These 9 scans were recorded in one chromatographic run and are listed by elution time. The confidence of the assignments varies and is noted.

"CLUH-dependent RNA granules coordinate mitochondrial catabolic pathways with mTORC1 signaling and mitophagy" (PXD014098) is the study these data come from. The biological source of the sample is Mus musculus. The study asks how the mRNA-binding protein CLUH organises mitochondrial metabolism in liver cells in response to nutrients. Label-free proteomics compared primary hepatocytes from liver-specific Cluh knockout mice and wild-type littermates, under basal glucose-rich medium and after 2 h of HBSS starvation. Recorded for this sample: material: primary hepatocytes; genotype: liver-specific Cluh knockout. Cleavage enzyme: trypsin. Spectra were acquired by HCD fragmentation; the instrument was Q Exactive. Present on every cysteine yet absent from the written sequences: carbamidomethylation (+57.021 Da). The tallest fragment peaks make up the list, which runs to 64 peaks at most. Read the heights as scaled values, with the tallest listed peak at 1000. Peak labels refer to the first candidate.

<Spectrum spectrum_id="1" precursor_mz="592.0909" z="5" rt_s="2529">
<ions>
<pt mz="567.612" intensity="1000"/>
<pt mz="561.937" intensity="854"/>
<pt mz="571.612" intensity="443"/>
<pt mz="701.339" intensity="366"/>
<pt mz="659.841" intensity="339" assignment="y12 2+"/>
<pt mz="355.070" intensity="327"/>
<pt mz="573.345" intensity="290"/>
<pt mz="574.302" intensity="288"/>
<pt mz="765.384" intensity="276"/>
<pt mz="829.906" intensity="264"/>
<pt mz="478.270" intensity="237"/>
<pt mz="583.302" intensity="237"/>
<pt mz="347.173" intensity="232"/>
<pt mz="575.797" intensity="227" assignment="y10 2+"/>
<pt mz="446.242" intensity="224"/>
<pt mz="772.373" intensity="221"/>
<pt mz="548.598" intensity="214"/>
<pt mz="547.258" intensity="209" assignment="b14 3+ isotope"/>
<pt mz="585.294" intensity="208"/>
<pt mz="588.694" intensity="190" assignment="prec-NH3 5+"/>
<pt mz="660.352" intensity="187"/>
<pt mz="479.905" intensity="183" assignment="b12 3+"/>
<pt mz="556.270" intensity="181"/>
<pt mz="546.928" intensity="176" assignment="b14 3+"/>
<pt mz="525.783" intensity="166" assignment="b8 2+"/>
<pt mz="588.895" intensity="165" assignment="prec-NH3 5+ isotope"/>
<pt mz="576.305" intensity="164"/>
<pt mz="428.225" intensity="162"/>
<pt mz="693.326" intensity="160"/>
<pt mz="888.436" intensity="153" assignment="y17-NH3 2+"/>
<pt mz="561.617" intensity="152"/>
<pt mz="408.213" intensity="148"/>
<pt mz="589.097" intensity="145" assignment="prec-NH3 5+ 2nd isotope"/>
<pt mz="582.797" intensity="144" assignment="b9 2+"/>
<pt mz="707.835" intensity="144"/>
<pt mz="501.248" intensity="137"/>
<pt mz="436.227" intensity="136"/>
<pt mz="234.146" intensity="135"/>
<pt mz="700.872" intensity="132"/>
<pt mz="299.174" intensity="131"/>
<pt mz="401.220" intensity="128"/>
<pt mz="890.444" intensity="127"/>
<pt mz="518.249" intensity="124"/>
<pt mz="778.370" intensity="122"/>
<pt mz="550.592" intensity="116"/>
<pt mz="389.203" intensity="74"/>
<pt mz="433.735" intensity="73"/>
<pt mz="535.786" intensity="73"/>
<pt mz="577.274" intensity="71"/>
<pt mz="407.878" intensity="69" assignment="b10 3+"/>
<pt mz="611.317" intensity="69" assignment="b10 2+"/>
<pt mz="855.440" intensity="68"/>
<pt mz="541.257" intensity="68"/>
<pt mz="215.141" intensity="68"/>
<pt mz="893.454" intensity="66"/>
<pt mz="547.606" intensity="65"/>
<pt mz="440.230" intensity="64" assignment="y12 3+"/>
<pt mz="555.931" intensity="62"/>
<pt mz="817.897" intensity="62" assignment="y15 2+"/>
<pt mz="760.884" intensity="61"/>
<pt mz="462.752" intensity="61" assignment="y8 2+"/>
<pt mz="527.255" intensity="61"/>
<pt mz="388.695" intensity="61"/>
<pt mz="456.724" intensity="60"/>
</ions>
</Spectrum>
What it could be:
#1 RREQLTEHNGTDNSPAPEHNQEVGLK, tentative, 40%
#2 something unlisted, tentative, 60%

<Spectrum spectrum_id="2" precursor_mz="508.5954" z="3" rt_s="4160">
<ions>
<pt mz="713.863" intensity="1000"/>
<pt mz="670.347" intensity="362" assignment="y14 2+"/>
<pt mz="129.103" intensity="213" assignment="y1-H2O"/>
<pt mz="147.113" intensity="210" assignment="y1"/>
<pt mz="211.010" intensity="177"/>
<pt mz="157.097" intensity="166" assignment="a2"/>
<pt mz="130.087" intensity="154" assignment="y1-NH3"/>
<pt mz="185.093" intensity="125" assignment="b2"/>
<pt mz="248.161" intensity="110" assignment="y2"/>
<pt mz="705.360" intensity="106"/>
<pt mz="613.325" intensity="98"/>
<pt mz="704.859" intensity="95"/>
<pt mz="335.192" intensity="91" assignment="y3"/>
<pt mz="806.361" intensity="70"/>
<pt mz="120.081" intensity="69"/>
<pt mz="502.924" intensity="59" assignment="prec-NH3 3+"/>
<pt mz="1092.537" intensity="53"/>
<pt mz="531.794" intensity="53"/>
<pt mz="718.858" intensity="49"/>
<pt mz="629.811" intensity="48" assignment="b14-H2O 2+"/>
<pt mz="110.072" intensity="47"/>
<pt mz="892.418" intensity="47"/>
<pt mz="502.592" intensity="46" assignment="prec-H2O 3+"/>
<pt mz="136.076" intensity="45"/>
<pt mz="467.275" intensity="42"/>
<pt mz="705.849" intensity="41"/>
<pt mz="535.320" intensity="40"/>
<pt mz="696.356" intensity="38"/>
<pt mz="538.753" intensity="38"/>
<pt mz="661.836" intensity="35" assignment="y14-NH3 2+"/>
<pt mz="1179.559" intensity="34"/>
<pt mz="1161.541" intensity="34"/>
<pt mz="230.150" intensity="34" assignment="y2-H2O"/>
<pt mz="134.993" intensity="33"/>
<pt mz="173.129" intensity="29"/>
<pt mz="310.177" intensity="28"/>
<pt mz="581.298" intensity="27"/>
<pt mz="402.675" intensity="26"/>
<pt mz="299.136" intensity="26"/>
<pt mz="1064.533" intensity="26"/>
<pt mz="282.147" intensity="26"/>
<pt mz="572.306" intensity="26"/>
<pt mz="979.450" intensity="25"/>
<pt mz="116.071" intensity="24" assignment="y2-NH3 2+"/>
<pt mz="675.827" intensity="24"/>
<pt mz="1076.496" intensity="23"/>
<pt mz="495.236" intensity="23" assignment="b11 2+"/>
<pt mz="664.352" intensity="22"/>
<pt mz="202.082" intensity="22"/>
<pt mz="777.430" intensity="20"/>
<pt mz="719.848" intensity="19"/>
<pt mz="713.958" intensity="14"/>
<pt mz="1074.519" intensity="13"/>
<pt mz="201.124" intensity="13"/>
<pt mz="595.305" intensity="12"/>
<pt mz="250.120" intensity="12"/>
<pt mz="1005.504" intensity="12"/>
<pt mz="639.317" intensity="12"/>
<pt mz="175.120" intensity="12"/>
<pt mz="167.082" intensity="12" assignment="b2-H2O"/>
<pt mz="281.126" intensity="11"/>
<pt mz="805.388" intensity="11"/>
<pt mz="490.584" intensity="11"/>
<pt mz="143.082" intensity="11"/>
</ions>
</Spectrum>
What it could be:
#1 SPTGSTASRGSTVSTK, fairly confident, 90%
#2 PSNYERLESLSTK, doubtful, 5%
The evidence is split between these peptides.

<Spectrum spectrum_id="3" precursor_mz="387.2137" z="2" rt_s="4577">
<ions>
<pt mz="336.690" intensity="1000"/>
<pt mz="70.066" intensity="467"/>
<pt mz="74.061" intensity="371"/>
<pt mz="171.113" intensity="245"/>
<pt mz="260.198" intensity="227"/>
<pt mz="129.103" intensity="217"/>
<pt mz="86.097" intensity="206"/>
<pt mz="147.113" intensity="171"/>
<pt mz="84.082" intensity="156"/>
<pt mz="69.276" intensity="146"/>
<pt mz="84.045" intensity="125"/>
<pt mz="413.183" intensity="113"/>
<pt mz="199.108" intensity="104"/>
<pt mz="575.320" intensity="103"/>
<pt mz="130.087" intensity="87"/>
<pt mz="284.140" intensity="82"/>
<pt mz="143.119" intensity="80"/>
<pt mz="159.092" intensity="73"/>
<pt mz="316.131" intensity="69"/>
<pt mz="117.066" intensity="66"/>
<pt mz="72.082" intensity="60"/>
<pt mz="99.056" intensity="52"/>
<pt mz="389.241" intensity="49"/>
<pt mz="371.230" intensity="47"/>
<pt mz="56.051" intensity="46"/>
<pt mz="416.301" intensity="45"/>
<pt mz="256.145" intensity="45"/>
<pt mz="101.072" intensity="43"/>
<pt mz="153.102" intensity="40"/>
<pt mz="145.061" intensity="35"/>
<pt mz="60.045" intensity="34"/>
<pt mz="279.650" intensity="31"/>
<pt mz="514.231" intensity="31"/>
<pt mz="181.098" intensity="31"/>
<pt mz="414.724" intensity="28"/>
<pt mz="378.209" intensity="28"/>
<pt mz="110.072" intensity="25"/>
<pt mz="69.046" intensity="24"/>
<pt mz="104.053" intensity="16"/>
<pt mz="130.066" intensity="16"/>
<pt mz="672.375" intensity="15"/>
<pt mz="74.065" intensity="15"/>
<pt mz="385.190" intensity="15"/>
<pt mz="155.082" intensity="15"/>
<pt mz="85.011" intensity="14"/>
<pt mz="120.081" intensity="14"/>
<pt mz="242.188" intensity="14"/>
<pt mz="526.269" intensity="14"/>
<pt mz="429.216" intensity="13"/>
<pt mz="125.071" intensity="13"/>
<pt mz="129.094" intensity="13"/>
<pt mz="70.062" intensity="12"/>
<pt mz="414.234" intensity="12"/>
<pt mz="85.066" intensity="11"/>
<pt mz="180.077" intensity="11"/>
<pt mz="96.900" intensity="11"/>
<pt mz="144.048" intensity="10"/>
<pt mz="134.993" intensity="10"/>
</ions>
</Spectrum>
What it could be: unknown

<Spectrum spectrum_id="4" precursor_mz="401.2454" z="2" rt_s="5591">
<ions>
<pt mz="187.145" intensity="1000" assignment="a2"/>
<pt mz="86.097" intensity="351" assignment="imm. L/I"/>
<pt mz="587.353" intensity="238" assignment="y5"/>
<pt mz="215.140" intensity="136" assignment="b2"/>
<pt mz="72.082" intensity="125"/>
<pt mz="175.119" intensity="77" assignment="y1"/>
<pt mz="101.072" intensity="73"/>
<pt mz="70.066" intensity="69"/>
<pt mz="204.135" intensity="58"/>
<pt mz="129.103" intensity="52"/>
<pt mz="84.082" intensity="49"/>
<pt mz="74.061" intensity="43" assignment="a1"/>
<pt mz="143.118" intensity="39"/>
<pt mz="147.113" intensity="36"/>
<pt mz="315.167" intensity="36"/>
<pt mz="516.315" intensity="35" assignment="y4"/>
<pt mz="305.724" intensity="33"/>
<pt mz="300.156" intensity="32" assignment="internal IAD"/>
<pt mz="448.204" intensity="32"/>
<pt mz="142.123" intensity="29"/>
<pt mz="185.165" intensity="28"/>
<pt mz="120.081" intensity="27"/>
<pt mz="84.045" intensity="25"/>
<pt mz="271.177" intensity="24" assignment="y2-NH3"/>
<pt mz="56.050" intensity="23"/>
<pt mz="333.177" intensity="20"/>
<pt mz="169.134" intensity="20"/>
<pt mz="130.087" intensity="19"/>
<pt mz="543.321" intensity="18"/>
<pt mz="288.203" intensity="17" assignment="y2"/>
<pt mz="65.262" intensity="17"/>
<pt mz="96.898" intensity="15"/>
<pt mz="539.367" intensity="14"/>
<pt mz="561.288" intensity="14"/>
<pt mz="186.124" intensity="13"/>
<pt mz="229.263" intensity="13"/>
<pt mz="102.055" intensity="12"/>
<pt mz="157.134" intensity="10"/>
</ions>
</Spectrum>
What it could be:
#1 TIADIIR, tentative, 40%
#2 something unlisted, tentative, 60%
Further peaks fit a co-eluting peptide: LVRIGVLDEGK (3+, m/z 400.24): y1 147.113, y2 204.135, y3 333.177, y4 448.204, b5 539.367, y5 561.288

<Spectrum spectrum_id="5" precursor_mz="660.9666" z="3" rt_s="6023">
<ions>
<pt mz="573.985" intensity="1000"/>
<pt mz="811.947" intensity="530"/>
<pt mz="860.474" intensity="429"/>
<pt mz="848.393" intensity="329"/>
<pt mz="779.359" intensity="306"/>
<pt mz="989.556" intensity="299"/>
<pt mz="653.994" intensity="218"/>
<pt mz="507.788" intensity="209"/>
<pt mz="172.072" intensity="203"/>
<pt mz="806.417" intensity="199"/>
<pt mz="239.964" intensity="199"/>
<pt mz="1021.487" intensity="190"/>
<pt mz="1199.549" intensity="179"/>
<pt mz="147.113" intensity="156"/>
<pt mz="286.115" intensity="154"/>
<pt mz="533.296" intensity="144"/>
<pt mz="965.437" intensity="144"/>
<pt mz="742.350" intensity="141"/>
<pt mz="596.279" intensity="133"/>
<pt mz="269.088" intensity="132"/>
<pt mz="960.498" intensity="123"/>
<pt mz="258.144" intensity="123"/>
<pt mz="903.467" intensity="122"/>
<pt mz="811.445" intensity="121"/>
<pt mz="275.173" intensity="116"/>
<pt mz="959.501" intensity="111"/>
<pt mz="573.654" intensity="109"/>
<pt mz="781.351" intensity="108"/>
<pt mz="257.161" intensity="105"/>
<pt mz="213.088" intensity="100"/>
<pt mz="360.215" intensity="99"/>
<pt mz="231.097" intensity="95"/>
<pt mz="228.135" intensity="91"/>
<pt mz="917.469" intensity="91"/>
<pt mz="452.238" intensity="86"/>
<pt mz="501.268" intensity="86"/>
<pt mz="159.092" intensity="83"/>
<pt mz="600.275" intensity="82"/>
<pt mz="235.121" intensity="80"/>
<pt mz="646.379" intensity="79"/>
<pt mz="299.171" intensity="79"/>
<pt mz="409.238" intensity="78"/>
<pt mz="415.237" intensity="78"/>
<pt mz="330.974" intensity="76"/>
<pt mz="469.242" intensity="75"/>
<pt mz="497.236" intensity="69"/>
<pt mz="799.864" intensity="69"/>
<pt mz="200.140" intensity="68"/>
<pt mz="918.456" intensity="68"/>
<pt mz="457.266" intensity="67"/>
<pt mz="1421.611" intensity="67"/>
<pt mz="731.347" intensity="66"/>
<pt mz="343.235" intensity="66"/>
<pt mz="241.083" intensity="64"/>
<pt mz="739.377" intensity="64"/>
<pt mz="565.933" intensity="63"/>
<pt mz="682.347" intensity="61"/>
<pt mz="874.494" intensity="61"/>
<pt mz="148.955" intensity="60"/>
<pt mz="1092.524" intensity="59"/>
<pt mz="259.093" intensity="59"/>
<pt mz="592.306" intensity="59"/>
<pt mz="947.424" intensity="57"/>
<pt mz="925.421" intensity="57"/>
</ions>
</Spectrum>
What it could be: no confident match

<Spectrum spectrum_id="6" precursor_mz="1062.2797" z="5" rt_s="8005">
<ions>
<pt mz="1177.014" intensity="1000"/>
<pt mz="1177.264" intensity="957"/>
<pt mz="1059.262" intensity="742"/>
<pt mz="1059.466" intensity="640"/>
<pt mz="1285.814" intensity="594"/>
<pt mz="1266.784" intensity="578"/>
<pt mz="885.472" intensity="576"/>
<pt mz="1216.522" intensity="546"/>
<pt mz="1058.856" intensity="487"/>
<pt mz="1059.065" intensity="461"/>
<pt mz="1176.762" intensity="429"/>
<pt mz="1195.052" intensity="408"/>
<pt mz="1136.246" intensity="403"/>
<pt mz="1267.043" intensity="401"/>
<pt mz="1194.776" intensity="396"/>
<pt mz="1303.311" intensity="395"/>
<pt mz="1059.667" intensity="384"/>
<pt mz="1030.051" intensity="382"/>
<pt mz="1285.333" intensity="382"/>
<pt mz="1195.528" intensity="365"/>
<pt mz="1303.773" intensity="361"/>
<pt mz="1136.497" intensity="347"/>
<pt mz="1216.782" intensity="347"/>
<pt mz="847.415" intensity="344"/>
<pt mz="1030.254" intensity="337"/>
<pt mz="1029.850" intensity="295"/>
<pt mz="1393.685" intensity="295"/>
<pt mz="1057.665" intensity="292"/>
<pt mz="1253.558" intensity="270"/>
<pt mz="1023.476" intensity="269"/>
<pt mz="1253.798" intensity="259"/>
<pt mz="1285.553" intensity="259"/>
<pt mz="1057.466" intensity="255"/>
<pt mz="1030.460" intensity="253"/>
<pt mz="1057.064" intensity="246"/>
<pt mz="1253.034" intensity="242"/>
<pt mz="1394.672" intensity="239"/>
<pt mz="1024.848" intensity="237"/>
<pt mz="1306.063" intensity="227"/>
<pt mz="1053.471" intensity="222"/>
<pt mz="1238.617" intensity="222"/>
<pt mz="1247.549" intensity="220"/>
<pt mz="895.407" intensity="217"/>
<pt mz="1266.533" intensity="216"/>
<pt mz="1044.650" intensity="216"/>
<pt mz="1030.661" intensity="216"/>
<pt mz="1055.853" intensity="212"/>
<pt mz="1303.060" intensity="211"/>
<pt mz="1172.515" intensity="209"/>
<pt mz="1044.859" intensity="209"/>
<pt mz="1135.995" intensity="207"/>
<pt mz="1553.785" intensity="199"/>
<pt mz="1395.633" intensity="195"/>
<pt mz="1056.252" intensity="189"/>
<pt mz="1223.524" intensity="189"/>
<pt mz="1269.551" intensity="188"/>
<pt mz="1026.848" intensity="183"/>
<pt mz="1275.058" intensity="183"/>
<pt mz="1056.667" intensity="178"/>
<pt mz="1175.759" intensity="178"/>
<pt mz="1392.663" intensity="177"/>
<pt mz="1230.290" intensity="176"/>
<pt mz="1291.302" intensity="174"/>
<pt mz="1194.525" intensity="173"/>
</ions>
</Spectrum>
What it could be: unassigned

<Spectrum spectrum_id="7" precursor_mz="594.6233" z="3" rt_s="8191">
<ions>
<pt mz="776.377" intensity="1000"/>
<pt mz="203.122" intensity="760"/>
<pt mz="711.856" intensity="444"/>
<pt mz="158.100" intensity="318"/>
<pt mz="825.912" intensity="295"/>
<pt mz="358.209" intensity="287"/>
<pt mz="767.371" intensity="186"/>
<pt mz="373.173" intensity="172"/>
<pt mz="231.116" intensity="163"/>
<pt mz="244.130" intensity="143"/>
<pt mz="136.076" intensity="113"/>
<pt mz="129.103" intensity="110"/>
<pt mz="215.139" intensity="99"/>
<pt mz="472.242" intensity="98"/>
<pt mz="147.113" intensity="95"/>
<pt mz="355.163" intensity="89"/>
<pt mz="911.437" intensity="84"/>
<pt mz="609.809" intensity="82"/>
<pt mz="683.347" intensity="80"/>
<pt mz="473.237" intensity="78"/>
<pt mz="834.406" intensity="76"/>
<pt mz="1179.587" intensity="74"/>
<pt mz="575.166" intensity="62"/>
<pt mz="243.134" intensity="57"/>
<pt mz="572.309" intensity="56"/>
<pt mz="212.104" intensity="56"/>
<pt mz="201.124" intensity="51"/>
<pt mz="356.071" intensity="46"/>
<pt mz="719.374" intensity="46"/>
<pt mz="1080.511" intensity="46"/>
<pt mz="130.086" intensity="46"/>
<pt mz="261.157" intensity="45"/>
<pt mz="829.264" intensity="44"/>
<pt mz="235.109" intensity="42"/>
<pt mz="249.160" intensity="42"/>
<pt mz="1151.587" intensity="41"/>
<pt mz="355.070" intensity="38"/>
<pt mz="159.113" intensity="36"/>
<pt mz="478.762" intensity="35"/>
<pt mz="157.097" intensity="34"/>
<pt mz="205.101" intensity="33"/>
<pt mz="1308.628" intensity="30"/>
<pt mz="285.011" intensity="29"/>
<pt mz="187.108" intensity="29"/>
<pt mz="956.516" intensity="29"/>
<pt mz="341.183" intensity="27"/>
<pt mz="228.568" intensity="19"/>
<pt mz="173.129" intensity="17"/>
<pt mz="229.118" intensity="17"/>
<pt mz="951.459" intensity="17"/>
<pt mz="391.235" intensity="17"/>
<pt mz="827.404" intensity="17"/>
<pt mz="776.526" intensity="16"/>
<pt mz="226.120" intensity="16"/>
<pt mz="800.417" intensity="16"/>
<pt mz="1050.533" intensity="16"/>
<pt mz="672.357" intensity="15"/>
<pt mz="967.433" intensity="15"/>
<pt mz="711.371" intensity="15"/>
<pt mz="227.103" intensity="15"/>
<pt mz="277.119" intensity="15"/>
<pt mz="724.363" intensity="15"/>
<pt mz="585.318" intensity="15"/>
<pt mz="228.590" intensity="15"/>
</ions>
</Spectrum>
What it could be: unknown

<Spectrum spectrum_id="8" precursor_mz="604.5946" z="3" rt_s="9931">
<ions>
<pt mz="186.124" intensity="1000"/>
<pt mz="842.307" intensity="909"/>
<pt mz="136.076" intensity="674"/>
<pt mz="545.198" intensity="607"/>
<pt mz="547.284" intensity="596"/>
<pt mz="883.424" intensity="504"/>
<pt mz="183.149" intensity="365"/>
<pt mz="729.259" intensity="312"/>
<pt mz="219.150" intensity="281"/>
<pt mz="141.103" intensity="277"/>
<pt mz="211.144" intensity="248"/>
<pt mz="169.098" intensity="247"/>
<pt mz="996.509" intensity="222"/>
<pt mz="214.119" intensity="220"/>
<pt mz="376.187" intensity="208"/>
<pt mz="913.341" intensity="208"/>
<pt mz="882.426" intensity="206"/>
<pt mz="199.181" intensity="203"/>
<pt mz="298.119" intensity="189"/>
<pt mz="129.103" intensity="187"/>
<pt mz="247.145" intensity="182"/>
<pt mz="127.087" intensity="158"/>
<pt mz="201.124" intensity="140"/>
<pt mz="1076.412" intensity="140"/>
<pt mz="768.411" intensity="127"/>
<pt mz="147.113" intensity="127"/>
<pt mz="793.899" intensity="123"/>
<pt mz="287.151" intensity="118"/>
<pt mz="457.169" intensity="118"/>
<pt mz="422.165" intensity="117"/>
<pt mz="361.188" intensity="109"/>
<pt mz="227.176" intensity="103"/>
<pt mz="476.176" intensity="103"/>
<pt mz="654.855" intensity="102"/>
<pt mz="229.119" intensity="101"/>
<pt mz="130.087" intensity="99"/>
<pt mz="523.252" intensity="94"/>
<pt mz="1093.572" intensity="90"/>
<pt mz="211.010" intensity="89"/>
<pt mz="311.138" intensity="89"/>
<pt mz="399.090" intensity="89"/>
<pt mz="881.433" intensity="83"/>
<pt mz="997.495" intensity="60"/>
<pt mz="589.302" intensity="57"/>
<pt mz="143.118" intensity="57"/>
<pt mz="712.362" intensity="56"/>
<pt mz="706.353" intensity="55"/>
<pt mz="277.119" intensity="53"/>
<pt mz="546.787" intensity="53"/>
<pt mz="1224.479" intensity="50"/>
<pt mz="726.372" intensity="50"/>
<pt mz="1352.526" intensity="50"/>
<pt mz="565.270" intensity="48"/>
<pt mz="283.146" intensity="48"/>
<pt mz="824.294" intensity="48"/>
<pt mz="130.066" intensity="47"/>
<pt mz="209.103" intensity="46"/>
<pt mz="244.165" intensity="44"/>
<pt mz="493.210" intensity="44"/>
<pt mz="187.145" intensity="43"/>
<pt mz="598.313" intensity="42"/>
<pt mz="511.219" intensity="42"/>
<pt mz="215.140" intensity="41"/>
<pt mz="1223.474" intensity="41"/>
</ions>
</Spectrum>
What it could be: no confident match

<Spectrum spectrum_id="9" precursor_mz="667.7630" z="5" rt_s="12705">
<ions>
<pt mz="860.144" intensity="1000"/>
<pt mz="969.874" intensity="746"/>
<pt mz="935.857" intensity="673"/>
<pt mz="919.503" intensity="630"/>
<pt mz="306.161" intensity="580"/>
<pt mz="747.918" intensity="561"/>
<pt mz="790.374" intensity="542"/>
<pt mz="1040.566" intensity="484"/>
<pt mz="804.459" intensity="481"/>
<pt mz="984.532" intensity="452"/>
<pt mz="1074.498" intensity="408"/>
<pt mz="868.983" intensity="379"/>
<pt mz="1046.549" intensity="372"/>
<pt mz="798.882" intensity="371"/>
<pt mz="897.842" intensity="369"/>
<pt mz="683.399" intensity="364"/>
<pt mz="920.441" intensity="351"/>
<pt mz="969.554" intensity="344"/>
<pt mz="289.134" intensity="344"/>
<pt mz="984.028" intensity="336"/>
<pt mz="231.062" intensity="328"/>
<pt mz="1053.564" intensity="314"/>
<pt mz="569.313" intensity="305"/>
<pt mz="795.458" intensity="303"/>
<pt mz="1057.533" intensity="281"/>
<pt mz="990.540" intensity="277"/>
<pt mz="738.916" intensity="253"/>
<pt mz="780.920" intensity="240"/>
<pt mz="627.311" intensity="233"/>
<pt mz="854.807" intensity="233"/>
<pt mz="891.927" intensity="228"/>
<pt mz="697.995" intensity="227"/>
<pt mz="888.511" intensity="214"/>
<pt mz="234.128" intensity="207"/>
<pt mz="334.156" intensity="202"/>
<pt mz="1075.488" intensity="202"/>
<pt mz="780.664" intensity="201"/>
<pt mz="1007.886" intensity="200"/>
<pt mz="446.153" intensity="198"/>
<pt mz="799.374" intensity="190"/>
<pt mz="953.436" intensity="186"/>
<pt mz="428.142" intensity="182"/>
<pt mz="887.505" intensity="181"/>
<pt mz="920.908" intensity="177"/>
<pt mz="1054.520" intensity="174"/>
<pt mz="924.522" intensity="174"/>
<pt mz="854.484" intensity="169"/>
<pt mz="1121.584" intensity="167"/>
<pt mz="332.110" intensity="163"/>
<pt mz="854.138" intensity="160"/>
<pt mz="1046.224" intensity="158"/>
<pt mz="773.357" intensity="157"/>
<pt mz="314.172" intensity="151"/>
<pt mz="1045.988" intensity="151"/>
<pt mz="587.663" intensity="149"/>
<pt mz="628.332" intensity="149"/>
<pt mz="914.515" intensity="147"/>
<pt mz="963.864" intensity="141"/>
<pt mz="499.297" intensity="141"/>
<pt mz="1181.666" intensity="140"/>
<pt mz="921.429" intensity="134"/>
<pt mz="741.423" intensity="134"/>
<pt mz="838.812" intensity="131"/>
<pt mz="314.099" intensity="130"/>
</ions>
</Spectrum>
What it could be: no confident match